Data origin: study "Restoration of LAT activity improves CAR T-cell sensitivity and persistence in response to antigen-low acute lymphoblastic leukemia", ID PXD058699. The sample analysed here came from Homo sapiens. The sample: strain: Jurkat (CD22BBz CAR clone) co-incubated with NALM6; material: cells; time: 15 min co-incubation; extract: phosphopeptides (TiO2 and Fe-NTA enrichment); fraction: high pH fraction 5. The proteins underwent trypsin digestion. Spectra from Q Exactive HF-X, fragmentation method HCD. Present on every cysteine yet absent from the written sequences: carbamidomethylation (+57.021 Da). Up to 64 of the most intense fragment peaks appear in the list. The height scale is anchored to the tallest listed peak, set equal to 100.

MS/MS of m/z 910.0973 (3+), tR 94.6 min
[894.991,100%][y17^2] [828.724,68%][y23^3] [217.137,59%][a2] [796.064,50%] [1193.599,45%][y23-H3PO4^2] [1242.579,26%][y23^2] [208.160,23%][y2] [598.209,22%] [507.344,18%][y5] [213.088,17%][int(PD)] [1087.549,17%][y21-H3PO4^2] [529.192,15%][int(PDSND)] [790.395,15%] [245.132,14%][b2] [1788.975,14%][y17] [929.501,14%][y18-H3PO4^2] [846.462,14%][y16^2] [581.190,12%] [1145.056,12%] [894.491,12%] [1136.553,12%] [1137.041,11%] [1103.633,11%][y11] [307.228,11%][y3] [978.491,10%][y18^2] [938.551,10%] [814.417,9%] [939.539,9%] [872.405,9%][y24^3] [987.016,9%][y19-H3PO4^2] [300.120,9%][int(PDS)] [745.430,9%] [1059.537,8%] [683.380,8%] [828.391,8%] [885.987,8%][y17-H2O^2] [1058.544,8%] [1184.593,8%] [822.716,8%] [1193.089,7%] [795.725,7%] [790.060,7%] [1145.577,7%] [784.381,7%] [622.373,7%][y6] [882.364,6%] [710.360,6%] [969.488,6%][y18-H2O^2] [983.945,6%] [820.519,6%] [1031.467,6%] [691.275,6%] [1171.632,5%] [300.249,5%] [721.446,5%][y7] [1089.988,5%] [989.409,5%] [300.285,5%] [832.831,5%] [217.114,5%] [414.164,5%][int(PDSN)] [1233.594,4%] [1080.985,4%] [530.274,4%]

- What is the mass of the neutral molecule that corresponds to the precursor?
  2727.270 Da, where the mass equals 3 times (m/z − 1.00728).

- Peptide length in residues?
  It has 25 residues.

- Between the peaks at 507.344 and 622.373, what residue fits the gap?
  The observed gap, 115.029, agrees with the residue mass of aspartate (D), 115.027.

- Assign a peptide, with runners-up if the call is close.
  IMPDSNDS[Phospho]PPAER[Label:13C(6)]EPGEVVDSLVGK[Label:2H(4)] - 0.99